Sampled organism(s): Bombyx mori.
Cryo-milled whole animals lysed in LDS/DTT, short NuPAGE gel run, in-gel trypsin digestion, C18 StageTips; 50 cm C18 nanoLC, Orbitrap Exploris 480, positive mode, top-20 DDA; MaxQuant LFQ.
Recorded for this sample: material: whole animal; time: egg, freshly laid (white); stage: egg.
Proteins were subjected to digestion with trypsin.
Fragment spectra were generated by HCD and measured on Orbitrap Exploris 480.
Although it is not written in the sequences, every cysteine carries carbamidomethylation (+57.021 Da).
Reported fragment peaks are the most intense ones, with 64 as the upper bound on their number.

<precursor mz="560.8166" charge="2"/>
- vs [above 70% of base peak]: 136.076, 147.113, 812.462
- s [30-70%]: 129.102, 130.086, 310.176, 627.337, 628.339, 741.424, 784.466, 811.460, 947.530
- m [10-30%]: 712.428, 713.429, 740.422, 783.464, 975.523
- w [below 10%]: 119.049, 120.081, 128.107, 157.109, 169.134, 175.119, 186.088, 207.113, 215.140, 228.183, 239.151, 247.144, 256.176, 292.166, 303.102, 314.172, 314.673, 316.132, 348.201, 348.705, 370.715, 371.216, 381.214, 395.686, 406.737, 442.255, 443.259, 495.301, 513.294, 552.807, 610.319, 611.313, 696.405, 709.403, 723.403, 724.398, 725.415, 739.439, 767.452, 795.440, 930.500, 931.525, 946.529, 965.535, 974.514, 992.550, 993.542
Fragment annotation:
136.076  immonium Y
147.113  y1
129.102  y1-H2O
310.176  y2
130.086  y1-NH3
627.337  b5
811.460  b7
740.422  b6
783.464  a7
712.428  a6
381.214  y3
513.294  b4
292.166  y2-H2O
946.529  a8
974.514  b8
442.255  b3
370.715  b6++
314.172  b5++
186.088  internal-AN
256.176  b2
228.183  a2
239.151  b2-NH3
Possible identities:
1. RVWANLAYK - 0.99
Chemical formula: C53H81N15O12; Calculated mass: 1119.6189 Da; Precursor mass error: -0.2 ppm; Share of listed intensity explained: 52%; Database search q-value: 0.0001; Neutral mass: 1119.619 Da; Stretches of unproven order: R1-V2